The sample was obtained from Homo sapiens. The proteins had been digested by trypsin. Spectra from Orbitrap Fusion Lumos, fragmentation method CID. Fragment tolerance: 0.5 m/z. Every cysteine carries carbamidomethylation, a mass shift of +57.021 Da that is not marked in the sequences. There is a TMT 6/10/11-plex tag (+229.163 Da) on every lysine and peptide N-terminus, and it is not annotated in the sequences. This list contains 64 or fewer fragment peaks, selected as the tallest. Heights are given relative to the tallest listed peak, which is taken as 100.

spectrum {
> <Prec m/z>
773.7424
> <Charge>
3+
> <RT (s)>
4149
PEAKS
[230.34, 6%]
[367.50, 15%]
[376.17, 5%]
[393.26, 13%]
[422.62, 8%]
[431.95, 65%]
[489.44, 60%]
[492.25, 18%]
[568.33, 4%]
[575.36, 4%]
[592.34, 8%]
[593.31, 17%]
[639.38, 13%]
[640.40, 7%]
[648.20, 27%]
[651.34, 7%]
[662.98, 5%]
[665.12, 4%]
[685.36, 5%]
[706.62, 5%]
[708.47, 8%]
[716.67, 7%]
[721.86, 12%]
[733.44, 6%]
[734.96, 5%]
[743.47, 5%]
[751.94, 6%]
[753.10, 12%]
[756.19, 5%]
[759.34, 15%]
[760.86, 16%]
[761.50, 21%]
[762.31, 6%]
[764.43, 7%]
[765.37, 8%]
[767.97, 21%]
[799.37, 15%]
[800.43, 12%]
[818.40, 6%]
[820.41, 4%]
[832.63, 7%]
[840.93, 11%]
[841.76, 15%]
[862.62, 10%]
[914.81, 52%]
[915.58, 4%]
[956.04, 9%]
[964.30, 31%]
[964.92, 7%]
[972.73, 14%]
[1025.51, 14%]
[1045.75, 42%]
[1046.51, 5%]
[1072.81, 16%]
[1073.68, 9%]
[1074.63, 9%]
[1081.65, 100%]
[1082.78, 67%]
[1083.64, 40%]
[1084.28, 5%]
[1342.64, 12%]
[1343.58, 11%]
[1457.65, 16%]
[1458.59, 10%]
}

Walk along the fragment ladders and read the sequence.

The precursor's neutral mass is 2318.205 Da, given m/z 773.7424 and charge 3+.

y ions in order from the C-terminus, measured from water plus a proton (19.018):
y1 376.17: +357.15 = K(+229.16)
y2 733.44: +357.27 = K(+229.16)
y3 862.62: +129.18 = E
Subtract the last y ion from the whole peptide (MH+): 1456.59 = a stretch of undetermined residues

Start at 1.007 (a proton) and follow the b series from the N-terminus:
b1 393.26: +392.25 = Y with the terminal +229.16
b2 492.25: +98.99 = V
b3 639.38: +147.13 = F
b4 799.37: +159.99 = C(+57.02)
b6 1025.51: +226.14 = tentatively E + P, or L/I + L/I, order unknown
b 1342.64: +317.13 = tentatively M + W, order unknown
b 1457.65: +115.01 = D
Final b -> MH+ less water: 843.55 = a stretch of undetermined residues

So far the sequence reads YVFC(226.14 Da)(317.13 Da)DEKK, with masses in place of the unread parts.

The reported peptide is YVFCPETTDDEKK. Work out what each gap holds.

PE accounts for the 226.14 gap (calc. 226.095).
TTD accounts for the 317.13 gap (calc. 317.122).
Its calculated mass is 2318.207 Da, and the precursor gives 2318.205.

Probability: 0.99
Interpreted peaks: y2++ at 367.50 | y1 at 376.17 | b1 at 393.26 | y3++ at 431.95 | y4++ at 489.44 | b2 at 492.25 | b3 at 639.38 | b3 isotope at 640.40 | y7++ at 648.20 | b9-H2O++ at 662.98 | y2 at 733.44 | y9-H2O++ at 751.94 | y9++ at 760.86 | p-H2O+++ at 767.97 | b4 at 799.37 | y10++ at 840.93 | y3 at 862.62 | y11++ at 914.81 | y12++ at 964.30 | b12++ at 972.73 | b6 at 1025.51 | b9 at 1342.64 | b9 isotope at 1343.58 | b10 at 1457.65 | b10 isotope at 1458.59